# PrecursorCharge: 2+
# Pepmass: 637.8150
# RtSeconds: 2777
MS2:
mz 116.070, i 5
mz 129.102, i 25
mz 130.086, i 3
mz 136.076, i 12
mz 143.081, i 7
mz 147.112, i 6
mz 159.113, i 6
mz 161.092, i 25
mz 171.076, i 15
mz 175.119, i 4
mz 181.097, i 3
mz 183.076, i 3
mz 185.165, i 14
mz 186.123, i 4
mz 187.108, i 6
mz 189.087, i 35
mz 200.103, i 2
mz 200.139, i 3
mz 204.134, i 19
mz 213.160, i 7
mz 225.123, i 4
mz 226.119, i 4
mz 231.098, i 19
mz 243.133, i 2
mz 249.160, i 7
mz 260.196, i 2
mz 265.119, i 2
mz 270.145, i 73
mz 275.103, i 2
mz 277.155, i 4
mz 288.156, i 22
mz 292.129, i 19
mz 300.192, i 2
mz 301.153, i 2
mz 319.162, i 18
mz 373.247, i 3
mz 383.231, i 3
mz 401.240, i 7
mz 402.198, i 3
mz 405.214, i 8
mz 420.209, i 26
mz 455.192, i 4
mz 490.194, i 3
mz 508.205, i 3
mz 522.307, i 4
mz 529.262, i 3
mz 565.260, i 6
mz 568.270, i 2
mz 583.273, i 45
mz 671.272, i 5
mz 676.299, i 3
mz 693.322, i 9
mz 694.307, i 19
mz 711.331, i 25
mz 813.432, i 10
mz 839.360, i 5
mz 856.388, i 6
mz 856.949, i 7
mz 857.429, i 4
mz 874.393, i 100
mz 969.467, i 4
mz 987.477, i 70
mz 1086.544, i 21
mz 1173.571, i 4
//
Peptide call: TSVLYQYTDGK
Confidence: 99%
Formula: C57H87N13O20 | Mass error: -2.8 ppm | Explained intensity: 86% | Bond coverage: 10 of 10 | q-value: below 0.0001 | Source protein: Ras-related protein Rab-27A (RAB27A, P51159) | Protein positions: 23-33 | Protein's organism: Homo sapiens | Observed mass: 1273.615 Da | Order not shown by the fragments: none
Marked peaks: 874.393 (y7), 270.145 (b3-18), 987.477 (y8), 583.273 (y5), 189.087 (b2), 420.209 (y4), 161.092 (a2), 711.331 (y6), 129.102 (y1-18), 288.156 (b3), 1086.544 (y9), 694.307 (y6-17), 292.129 (internal-YQ), 204.134 (y2), 319.162 (y3), 171.076 (b2-18), 185.165 (internal-VL-28), 136.076 (imm. Y), 693.322 (y6-18), 405.214 (internal-LYQ), 401.240 (b4), 249.160 (internal-LY-28), 213.160 (internal-VL), 565.260 (y5-18), 147.112 (y1), 187.108 (y2-17), 856.388 (y7-18), 455.192 (internal-YQY), 277.155 (internal-LY), 969.467 (y8-18), 1173.571 (y10), 186.123 (y2-18), 373.247 (a4), 402.198 (y4-18), 130.086 (y1-17), 383.231 (b4-18), 508.205 (internal-QYTD), 300.192 (internal-SVL), 265.119 (internal-YT), 301.153 (y3-18)

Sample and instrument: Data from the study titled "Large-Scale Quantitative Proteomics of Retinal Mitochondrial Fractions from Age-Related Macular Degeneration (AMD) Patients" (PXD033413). Sample origin: Homo sapiens. The sample: material: retinal pigment epithelium, organelle-enriched fraction; clinical group: early AMD (Minnesota Grading System stage 2). Peptides were generated by digestion with trypsin. The instrument in this experiment was Orbitrap Fusion Lumos.